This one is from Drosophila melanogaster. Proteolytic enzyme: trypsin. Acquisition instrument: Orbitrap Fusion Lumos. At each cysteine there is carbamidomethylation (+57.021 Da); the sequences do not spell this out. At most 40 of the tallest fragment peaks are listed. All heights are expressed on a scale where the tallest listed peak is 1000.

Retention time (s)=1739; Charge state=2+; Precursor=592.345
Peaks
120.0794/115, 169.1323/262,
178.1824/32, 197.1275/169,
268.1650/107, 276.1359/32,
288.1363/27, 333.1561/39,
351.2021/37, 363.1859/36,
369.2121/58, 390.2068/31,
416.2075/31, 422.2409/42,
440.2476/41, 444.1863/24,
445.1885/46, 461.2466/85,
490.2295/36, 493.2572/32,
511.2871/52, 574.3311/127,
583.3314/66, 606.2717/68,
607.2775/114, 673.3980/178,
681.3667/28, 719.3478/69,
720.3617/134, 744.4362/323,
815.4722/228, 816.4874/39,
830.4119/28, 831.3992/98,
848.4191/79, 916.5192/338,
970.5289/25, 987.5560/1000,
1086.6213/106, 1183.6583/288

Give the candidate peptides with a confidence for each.
PVATAAVLATNR
Probability correct: 0.99

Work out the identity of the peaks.
987.5560 = y10, 916.5192 = y9, 744.4362 = y7, 169.1323 = a2, 815.4722 = y8, 673.3980 = y6, 197.1275 = b2, 574.3311 = y5, 268.1650 = b3, 1086.6213 = y11, 461.2466 = y4, 583.3314 = precursor-H2O++, 369.2121 = b4, 511.2871 = b6, 422.2409 = b5-H2O, 440.2476 = b5, 351.2021 = b4-H2O, 390.2068 = y3, 970.5289 = y10-NH3

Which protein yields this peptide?
AMP deaminase (AMPdeam, X2JEY5), residues 124 to 135 (not unique: other genes encoding it, 1).